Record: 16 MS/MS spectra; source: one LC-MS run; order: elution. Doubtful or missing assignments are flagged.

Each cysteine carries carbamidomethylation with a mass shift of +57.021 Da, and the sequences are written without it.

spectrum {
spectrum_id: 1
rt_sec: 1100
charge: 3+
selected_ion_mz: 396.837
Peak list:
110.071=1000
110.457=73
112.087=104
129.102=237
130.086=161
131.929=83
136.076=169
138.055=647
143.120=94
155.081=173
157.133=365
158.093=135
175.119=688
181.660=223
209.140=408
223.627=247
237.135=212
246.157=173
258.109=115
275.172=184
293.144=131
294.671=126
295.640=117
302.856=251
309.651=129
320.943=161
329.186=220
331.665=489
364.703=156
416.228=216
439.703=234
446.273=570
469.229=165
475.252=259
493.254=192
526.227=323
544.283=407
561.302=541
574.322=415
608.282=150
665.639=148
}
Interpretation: M(+15.99)YTDTDRDR, 95%
Labelled peaks: 112.087 = imm R-NH3 | 136.076 = imm Y | 158.093 = y1-NH3+ | 175.119 = y1+ | 223.627 = y3++ | 331.665 = y5++ | 439.703 = y7++

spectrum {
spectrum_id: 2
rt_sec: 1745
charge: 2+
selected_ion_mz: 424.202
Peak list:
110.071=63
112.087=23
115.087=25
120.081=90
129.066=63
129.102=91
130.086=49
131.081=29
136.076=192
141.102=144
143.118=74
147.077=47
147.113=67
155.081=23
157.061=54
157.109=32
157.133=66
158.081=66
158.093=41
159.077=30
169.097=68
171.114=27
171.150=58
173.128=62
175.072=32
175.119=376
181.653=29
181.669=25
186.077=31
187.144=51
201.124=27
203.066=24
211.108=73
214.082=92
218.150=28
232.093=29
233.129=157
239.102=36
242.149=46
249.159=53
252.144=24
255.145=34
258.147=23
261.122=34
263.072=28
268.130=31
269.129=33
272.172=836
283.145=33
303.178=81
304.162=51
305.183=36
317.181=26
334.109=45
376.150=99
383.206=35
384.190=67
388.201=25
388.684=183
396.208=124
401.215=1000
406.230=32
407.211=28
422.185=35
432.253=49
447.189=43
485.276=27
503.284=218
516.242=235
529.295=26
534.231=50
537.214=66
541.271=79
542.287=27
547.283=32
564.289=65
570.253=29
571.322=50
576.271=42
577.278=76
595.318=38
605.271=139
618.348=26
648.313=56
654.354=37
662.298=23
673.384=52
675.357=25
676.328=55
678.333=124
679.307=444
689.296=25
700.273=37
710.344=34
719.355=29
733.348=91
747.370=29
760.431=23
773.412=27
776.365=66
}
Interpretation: APYDPER, 99%
Labelled peaks: 112.087 = imm R-NH3 | 136.076 = imm Y | 141.102 = a2+ | 157.109 = y1-H2O+ | 158.093 = y1-NH3+ | 169.097 = b2+ | 175.119 = y1+ | 304.162 = y2+ | 376.150 = internal PYD | 383.206 = y3-H2O+ | 384.190 = y3-NH3+ | 388.684 = y6++ | 401.215 = y3+ | 447.189 = b4+ | 516.242 = y4+ | 679.307 = y5+ | 776.365 = y6+

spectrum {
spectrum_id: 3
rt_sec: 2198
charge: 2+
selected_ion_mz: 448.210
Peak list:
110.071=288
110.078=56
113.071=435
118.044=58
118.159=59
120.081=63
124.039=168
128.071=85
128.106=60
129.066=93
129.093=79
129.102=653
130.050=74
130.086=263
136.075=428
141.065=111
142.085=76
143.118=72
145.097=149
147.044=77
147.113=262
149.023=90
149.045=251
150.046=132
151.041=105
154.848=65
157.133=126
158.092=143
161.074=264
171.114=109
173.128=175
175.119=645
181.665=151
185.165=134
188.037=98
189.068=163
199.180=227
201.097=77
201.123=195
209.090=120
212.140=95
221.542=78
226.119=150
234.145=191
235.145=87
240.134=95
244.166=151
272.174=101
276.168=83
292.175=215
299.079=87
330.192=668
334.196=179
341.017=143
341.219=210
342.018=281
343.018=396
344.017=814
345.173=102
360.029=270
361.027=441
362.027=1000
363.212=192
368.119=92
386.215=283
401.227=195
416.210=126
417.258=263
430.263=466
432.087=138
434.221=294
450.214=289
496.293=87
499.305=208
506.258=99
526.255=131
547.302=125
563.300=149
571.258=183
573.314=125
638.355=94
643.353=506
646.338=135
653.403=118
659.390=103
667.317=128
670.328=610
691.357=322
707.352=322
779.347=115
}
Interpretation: GMGSLGAM(+15.99)R, 70%; else GM(+15.99)GSLGAMR, 20%
The fragments leave the site open.
Labelled peaks under the best match: 158.092 = y1-NH3+ | 161.074 = a2+ | 175.119 = y1+ | 189.068 = b2+ | 345.173 = y7-H2O++ | 386.215 = y4-CH4SO+ | 416.210 = precursor-CH4SO++ | 450.214 = y4+ | 563.300 = y5+ | 643.353 = y7-CH4SO+ | 707.352 = y7+

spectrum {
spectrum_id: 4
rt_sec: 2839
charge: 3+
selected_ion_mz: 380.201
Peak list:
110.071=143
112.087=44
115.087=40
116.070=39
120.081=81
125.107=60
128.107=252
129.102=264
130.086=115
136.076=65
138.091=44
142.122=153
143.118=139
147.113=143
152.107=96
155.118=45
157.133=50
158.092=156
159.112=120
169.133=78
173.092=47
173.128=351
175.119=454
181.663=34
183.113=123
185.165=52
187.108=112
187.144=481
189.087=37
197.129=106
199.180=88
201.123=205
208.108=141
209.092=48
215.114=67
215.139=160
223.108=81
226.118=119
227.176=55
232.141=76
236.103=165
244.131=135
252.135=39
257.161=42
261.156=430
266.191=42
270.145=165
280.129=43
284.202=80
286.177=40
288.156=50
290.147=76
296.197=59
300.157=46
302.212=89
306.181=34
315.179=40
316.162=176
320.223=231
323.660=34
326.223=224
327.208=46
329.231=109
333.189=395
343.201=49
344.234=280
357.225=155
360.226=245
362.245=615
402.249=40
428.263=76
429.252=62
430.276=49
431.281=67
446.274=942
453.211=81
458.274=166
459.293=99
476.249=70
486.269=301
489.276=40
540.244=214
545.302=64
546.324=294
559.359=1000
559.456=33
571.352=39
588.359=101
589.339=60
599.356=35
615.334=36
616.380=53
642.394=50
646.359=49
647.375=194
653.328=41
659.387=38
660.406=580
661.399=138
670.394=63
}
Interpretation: RSLELSYDR, 90%
Labelled peaks: 112.087 = imm R-NH3 | 136.076 = imm Y | 158.092 = y1-NH3+ | 175.119 = y1+ | 290.147 = y2+ | 329.231 = a3+ | 357.225 = b3+ | 453.211 = y3+ | 458.274 = a4+ | 486.269 = b4+ | 540.244 = y4+ | 599.356 = b5+ | 653.328 = y5+

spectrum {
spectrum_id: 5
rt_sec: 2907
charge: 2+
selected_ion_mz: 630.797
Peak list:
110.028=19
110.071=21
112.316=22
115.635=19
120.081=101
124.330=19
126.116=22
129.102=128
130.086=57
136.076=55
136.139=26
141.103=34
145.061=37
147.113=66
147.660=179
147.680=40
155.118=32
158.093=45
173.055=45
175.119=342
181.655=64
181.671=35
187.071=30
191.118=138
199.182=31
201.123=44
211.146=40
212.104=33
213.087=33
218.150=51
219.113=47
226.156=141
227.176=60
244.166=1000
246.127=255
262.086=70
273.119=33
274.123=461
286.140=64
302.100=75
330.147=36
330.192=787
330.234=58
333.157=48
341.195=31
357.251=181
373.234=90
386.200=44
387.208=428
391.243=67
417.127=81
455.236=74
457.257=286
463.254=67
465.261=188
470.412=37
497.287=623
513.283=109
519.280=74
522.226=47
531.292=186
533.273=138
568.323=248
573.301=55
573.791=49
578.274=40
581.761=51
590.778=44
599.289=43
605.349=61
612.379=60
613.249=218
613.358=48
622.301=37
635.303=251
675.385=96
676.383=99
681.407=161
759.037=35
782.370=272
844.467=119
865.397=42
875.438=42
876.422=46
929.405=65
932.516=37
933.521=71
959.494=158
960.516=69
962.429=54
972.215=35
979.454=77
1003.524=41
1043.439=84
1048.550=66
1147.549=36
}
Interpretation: DGEDYILNGHK, 90%
Labelled peaks: 110.071 = imm H | 129.102 = y1-H2O+ | 130.086 = y1-NH3+ | 136.076 = imm Y | 145.061 = a2+ | 147.113 = y1+ | 173.055 = b2+ | 302.100 = b3+ | 341.195 = y3+ | 417.127 = b4+ | 455.236 = y4+ | 568.323 = y5+ | 681.407 = y6+ | 844.467 = y7+ | 959.494 = y8+
Probably co-isolated: AFNM(+15.99)FGDSSAAK (2+, m/z 631.28): 218.150 = y2+ | 219.113 = b2+ | 333.157 = b3+ | 463.254 = y5+ | 635.303 = y7+ | 782.370 = y8+ | 929.405 = y9+

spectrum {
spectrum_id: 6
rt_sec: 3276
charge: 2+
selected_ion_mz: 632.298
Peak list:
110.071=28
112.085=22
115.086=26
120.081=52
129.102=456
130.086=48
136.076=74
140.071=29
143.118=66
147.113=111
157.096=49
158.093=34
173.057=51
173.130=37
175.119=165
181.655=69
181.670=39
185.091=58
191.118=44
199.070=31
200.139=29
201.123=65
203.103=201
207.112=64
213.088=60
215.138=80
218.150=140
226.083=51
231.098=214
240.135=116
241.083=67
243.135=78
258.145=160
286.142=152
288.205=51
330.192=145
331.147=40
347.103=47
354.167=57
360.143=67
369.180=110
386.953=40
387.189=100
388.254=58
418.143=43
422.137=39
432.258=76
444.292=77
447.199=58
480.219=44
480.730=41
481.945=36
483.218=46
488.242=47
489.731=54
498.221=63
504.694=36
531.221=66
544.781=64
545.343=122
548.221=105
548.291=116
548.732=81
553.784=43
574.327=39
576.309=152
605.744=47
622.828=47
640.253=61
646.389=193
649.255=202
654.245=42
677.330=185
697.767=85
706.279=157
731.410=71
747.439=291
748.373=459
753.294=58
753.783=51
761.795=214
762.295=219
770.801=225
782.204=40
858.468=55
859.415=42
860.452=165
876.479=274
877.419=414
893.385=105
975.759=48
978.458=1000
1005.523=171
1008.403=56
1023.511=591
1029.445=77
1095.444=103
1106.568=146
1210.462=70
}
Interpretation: DGITEAECGIAK, 99%
Labelled peaks: 129.102 = y1-H2O+ | 130.086 = y1-NH3+ | 147.113 = y1+ | 173.057 = b2+ | 200.139 = y2-H2O+ | 201.123 = y2-NH3+ | 218.150 = y2+ | 258.145 = a3+ | 286.142 = b3+ | 331.147 = internal CGI | 347.103 = internal ECG | 369.180 = b4-H2O+ | 387.189 = b4+ | 388.254 = y4+ | 418.143 = internal AECG | 480.730 = y9-H2O++ | 489.731 = y9++ | 498.221 = b5-H2O+ | 548.291 = y5+ | 677.330 = y6+ | 748.373 = y7+ | 859.415 = y8-H2O+ | 877.419 = y8+ | 978.458 = y9+
Probably co-isolated: GVTEETTTGVLR (2+, m/z 631.83): 157.096 = b2+ | 175.119 = y1+ | 288.205 = y2+ | 444.292 = y4+ | 545.343 = y5+ | 646.389 = y6+ | 747.439 = y7+ | 876.479 = y8+ | 1005.523 = y9+ | 1106.568 = y10+

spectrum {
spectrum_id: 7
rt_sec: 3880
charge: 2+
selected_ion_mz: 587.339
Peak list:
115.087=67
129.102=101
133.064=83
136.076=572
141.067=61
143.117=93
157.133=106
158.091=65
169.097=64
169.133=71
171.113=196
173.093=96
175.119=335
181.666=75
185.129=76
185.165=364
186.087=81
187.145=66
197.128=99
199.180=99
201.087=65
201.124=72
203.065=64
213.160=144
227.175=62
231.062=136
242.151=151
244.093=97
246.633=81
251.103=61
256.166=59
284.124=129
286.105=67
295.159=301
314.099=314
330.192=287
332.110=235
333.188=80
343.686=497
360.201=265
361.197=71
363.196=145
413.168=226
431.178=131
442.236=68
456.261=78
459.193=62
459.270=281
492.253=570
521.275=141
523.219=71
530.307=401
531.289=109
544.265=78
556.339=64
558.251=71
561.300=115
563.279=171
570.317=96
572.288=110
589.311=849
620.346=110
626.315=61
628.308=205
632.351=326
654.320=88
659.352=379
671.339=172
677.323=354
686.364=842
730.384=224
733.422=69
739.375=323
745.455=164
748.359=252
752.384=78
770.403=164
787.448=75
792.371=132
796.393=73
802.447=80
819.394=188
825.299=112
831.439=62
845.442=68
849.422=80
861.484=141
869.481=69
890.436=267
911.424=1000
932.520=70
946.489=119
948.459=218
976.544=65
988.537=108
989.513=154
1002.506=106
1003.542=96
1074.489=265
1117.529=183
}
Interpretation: VAAAGAIVGAVM(+15.99)K, 90%
Labelled peaks: 129.102 = y1-H2O+ | 143.117 = a2+ | 171.113 = b2+ | 242.151 = b3+ | 521.275 = y5+ | 620.346 = y6+ | 733.422 = y7+ | 787.448 = y8-NH3+ | 861.484 = y9+ | 932.520 = y10+ | 1003.542 = y11+

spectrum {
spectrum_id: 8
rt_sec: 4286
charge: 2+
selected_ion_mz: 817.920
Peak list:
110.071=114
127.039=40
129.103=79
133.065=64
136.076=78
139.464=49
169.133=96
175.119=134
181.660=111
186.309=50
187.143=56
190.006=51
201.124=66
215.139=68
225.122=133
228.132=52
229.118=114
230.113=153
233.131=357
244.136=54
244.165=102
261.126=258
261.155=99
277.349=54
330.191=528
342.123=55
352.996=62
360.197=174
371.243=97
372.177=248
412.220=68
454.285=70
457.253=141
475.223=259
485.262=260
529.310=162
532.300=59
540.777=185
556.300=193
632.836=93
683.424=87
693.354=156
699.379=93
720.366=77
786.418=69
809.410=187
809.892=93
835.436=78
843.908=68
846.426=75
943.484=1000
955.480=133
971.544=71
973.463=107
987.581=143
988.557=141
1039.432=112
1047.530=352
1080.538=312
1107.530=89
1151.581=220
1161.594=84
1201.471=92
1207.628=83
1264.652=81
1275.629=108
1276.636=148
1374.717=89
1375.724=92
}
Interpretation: M(+15.99)IVDLPDTTTTAVNK, 99%
Labelled peaks: 129.103 = y1-H2O+ | 233.131 = a2+ | 261.126 = b2+ | 261.155 = y2+ | 360.197 = b3+ | 475.223 = b4+ | 532.300 = y5+ | 809.410 = precursor-NH3++ | 835.436 = y8+ | 1047.530 = y10+ | 1275.629 = b12+ | 1276.636 = b12+ isotope | 1374.717 = y13+ | 1375.724 = y13+ isotope

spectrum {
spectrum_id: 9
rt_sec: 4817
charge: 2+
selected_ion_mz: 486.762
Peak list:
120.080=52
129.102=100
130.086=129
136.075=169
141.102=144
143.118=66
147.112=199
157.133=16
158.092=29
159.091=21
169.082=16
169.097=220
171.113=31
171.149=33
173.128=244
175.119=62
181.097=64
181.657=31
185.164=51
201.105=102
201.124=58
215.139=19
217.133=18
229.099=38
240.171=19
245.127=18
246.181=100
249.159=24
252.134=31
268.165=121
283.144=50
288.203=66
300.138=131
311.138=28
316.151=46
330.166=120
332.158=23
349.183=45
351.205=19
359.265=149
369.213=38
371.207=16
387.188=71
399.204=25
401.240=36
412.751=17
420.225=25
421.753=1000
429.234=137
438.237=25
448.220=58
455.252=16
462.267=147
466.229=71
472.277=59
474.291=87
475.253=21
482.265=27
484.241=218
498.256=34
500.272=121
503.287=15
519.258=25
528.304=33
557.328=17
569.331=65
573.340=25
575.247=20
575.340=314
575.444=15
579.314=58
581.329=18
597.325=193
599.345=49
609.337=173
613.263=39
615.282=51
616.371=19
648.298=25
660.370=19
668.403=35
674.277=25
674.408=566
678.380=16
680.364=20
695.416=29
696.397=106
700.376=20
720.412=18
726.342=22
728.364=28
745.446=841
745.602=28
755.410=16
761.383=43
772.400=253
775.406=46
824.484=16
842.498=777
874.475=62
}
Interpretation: SLYFLSSR, 90%
Labelled peaks: 120.080 = imm F | 136.075 = imm Y | 158.092 = y1-NH3+ | 173.128 = a2+ | 175.119 = y1+ | 201.124 = b2+ | 245.127 = y2-NH3+ | 332.158 = y3-NH3+ | 349.183 = y3+ | 462.267 = y4+ | 609.337 = y5+ | 772.400 = y6+
Probably co-isolated: MPAVTDLVK (2+, m/z 487.27): 147.112 = y1+ | 229.099 = b2+ | 246.181 = y2+ | 300.138 = b3+ | 359.265 = y3+ | 399.204 = b4+ | 474.291 = y4+ | 575.340 = y5+ | 615.282 = b6+ | 674.408 = y6+ | 728.364 = b7+ | 745.446 = y7+ | 842.498 = y8+

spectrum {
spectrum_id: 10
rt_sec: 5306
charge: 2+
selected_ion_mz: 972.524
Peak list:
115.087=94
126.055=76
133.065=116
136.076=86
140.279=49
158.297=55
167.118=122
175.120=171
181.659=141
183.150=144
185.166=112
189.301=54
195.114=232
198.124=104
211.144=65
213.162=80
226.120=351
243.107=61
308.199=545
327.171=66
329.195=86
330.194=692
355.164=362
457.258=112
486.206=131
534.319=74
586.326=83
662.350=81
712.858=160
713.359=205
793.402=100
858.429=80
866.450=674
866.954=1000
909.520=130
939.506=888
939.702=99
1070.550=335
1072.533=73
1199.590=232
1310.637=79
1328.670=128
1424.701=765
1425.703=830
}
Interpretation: VLPPLPQEMPQQTGVGPR, 90%
Labelled peaks: 175.120 = y1+ | 185.166 = a2+ | 213.162 = b2+ | 308.199 = internal LPP | 329.195 = y3+ | 355.164 = internal PQE | 486.206 = internal PQEM | 662.350 = internal PPLPQE | 712.858 = y13++ | 713.359 = y13++ isotope | 866.450 = y16++ | 866.954 = y16++ isotope | 939.506 = y9+ | 1070.550 = y10+ | 1199.590 = y11+ | 1424.701 = y13+ | 1425.703 = y13+ isotope

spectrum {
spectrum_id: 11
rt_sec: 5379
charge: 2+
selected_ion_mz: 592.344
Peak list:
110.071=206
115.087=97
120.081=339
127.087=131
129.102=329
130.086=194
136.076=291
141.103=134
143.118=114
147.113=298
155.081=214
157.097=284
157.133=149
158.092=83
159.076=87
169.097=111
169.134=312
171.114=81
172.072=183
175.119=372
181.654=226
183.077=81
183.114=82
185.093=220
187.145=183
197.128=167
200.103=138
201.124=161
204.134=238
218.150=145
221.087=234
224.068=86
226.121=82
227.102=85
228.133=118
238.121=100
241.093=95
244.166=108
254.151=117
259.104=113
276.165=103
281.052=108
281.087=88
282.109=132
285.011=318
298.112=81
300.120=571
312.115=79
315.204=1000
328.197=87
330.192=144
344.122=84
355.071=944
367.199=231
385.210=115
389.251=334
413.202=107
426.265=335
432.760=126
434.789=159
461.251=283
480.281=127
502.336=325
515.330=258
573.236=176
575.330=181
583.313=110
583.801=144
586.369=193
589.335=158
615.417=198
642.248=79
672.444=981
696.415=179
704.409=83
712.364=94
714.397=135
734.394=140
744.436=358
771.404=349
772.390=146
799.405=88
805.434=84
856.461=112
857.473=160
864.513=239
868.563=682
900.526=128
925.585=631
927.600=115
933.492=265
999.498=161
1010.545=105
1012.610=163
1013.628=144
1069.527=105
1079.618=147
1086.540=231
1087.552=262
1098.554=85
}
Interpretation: NGSGPVGLILTR, 99%
Labelled peaks: 158.092 = y1-NH3+ | 172.072 = b2+ | 175.119 = y1+ | 241.093 = b3-H2O+ | 254.151 = internal GPV | 259.104 = b3+ | 276.165 = y2+ | 298.112 = b4-H2O+ | 389.251 = y3+ | 434.789 = y8++ | 502.336 = y4+ | 615.417 = y5+ | 672.444 = y6+ | 868.563 = y8+ | 925.585 = y9+ | 1012.610 = y10+

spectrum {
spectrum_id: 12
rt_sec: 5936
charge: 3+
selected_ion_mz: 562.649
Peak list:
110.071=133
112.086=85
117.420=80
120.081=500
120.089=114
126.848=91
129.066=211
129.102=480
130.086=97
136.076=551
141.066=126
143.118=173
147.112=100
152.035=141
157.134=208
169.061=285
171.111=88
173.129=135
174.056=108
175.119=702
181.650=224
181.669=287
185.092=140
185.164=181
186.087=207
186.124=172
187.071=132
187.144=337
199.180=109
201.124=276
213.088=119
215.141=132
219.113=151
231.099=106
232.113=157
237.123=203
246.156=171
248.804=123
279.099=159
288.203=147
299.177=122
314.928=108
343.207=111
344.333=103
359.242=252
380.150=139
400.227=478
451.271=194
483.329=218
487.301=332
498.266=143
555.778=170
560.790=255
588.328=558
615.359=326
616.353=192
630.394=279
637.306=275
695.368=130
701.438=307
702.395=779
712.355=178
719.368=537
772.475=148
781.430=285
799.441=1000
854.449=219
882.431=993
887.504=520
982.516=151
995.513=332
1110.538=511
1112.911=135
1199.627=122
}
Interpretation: KLGLAFAADPSQQLAR, 99%
Labelled peaks: 112.086 = imm R-NH3 | 120.081 = imm F | 175.119 = y1+ | 246.156 = y2+ | 359.242 = y3+ | 400.227 = y7++ | 483.329 = b5+ | 487.301 = y4+ | 615.359 = y5+ | 630.394 = b6+ | 701.438 = b7+ | 702.395 = y6+ | 772.475 = b8+ | 781.430 = y7-H2O+ | 799.441 = y7+ | 887.504 = b9+ | 1199.627 = b12+
Probably co-isolated: GQETYDIYMHYLR (3+, m/z 563.60): 186.087 = b2+ | 288.203 = y2+ | 451.271 = y3+ | 588.328 = y4+ | 719.368 = y5+ | 882.431 = y6+ | 995.513 = y7+ | 1110.538 = y8+

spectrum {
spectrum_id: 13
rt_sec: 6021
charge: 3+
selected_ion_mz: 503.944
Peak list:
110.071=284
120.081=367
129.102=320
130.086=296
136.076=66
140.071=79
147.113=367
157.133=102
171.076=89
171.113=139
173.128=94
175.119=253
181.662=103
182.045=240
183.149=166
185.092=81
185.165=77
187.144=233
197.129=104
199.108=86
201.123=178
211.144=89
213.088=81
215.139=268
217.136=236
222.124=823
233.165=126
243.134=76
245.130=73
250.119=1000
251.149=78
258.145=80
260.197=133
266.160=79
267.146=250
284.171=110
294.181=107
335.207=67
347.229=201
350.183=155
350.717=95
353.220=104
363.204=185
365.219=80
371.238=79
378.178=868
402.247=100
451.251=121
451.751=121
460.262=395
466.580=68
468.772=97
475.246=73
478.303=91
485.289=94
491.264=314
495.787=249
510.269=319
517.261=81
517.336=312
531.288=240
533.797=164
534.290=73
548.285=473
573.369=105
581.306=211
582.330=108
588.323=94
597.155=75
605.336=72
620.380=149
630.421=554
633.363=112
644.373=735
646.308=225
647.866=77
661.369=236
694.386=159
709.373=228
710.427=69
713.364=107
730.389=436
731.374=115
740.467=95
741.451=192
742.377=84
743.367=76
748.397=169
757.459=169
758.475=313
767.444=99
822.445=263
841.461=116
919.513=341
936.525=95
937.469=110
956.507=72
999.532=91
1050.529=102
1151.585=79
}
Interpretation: ELIGPSAFLAPEHK via the M+1 peak, 90%
Labelled peaks: 110.071 = imm H | 120.081 = imm F | 129.102 = y1-H2O+ | 130.086 = y1-NH3+ | 147.113 = y1+ | 215.139 = a2+ | 243.134 = b2+ | 266.160 = y2-H2O+ | 267.146 = y2-NH3+ | 284.171 = y2+ | 491.264 = y9-H2O++ | 510.269 = y4+ | 581.306 = y5+ | 694.386 = y6+ | 841.461 = y7+ | 999.532 = b10+
Probably co-isolated: KATTDEPFAALAFK (3+, m/z 503.94): 294.181 = y2+ | 365.219 = y3+ | 478.303 = y4+ | 517.261 = b5+ | 620.380 = y6+ | 646.308 = b6+ | 767.444 = y7+

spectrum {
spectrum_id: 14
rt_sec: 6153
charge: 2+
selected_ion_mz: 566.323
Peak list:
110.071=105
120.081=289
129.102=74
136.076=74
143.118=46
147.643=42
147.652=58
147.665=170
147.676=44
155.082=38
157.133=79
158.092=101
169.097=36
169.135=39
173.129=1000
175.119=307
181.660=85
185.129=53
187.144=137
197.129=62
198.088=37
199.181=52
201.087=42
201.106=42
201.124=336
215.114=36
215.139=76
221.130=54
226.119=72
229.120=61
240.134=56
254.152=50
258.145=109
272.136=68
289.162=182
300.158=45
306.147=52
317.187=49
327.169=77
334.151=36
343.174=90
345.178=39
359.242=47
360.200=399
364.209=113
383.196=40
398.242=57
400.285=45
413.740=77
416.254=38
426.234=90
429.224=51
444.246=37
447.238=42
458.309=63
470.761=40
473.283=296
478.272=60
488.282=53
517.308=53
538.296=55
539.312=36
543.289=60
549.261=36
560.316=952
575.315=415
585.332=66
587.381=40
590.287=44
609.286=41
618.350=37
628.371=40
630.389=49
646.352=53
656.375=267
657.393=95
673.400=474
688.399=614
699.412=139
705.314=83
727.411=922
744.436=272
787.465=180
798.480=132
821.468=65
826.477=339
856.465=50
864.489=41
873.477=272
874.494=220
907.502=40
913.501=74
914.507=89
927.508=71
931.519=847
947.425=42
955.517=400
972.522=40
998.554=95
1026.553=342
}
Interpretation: SLGSVISELAR, 99%
Labelled peaks: 158.092 = y1-NH3+ | 173.129 = a2+ | 175.119 = y1+ | 201.124 = b2+ | 240.134 = b3-H2O+ | 258.145 = b3+ | 327.169 = b4-H2O+ | 345.178 = b4+ | 359.242 = y3+ | 426.234 = b5-H2O+ | 444.246 = b5+ | 488.282 = y4+ | 539.312 = b6-H2O+ | 575.315 = y5+ | 688.399 = y6+ | 787.465 = y7+ | 874.494 = y8+ | 913.501 = y9-H2O+ | 931.519 = y9+
Probably co-isolated: VRDTLAAVEAISIAGGR (3+, m/z 566.99): 289.162 = y3+ | 360.200 = y4+ | 473.283 = y5+ | 560.316 = y6+ | 585.332 = b5+ | 656.375 = b6+ | 673.400 = y7+ | 727.411 = b7+ | 744.436 = y8+ | 826.477 = b8+ | 873.477 = y9+ | 955.517 = b9+ | 1026.553 = b10+

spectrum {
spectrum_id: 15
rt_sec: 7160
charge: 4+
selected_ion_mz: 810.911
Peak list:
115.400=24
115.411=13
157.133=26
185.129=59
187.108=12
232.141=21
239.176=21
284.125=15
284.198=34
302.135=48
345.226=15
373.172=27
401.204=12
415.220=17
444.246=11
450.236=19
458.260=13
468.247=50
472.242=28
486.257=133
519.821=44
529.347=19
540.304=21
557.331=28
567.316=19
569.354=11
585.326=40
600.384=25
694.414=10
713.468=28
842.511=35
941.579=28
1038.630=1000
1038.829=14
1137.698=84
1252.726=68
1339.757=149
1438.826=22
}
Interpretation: VQLNPLEEAAAYQQLLDEFGVTHDELAAR, 60%; else anything else, 40%
Labelled peaks: no ion series assigned

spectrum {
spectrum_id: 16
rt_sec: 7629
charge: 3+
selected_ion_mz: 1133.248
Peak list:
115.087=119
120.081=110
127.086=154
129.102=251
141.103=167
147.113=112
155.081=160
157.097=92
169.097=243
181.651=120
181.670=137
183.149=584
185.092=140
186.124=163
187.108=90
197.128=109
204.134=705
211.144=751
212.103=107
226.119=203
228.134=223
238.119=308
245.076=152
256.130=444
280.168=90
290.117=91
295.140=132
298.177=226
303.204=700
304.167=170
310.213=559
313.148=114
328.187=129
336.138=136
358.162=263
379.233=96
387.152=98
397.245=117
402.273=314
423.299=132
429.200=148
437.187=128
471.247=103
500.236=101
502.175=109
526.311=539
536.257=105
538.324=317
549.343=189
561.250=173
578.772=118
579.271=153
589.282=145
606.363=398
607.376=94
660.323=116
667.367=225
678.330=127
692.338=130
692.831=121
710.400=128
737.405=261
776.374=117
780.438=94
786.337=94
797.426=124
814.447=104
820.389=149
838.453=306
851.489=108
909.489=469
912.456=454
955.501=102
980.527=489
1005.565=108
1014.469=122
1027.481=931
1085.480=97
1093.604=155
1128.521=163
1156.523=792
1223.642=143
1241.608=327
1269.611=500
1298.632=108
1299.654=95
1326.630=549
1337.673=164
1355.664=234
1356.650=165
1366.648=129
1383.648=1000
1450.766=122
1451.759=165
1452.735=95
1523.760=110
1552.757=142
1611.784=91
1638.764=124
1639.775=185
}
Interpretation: AAVQRPSSDDELGGPASPLVLDEIAATMGFVVGK, 99%
Labelled peaks: 115.087 = a2+ | 120.081 = imm F | 127.086 = internal GP-CO | 129.102 = y1-H2O+ | 141.103 = internal PA-CO | 147.113 = y1+ | 155.081 = internal GP | 157.097 = internal VG | 169.097 = internal PA | 183.149 = internal PL-CO | 185.092 = internal PS | 186.124 = y2-H2O+ | 187.108 = y2-NH3+ | 204.134 = y2+ | 211.144 = internal PL | 212.103 = internal GGP | 226.119 = internal GPA | 228.134 = internal VQ | 238.119 = internal PAS-H2O | 245.076 = internal DE | 256.130 = internal PAS | 280.168 = internal SPL-H2O | 290.117 = internal TMG | 298.177 = internal SPL | 303.204 = y3+ | 304.167 = internal GFV | 310.213 = internal PLV | 328.187 = internal VLD | 336.138 = internal MGF | 358.162 = internal DEL | 387.152 = internal PSSD | 397.245 = internal SPLV | 402.273 = y4+ | 423.299 = internal PLVL | 429.200 = internal DEIA | 437.187 = internal TMGF | 471.247 = internal LDEI | 526.311 = b5+ | 538.324 = internal PLVLD | 549.343 = y5+ | 578.772 = b11++ | 579.271 = b11++ isotope | 606.363 = y6+ | 667.367 = internal PLVLDE | 692.338 = b14++ | 710.400 = b7+ | 737.405 = y7+ | 776.374 = b16++ | 797.426 = b8+ | 838.453 = y8+ | 909.489 = y9+ | 912.456 = b9+ | 980.527 = y10+ | 1027.481 = b10+ | 1093.604 = y11+ | 1156.523 = b11+ | 1241.608 = a12+ | 1269.611 = b12+ | 1298.632 = a13+ | 1326.630 = b13+ | 1337.673 = y13+ | 1355.664 = a14+ | 1383.648 = b14+ | 1450.766 = y14+ | 1451.759 = y14+ isotope | 1638.764 = b17+ | 1639.775 = b17+ isotope

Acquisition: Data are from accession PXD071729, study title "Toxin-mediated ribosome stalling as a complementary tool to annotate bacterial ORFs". Origin (species): Mycobacterium tuberculosis H37Rv. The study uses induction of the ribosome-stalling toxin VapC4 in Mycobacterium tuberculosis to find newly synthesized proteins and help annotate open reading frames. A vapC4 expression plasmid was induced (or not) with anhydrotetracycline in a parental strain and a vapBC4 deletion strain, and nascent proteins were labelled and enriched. Protease used: trypsin. Analysis was carried out on Orbitrap Eclipse.